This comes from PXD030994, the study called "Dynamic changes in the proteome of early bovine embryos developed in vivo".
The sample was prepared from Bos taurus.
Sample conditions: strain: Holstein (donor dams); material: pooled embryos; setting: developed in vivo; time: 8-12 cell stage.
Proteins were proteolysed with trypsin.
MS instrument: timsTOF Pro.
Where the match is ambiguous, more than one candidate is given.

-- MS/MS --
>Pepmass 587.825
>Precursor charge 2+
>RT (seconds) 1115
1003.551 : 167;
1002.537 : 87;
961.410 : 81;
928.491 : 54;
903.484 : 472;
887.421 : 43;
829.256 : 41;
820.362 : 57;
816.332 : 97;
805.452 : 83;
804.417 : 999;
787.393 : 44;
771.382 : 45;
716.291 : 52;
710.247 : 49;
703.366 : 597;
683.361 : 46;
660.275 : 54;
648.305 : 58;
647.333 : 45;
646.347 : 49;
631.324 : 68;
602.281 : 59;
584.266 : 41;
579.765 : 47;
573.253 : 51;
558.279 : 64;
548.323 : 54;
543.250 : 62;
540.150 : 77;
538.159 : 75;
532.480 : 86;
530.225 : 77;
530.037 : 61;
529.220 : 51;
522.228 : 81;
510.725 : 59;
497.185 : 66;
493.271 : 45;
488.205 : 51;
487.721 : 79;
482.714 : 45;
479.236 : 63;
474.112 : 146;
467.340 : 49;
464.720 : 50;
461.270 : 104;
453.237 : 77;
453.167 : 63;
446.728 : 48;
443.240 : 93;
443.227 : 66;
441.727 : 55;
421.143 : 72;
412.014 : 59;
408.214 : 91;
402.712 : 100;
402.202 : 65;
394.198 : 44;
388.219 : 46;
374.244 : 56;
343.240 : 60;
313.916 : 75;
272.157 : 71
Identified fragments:
  461.270 y5
  646.347 y7 +AN
  703.366 y8 +G
  804.417 y9 +T
  402.712 y9^2
  903.484 y10 +V
  272.157 b3 +TAV
  787.393 y9-17
  394.198 y9-17^2
  443.240 y10-18^2
  493.271 y11-17^2
Sequences that fit:
* TAVVTGANSGIGK 99%
Chemical formula: C49H87N15O18
Calculated mass: 1173.6354 Da
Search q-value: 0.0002
Precursor neutral mass: 1173.635 Da
Residues whose order the peaks leave open: T1-V3, A7-N8, S9-K13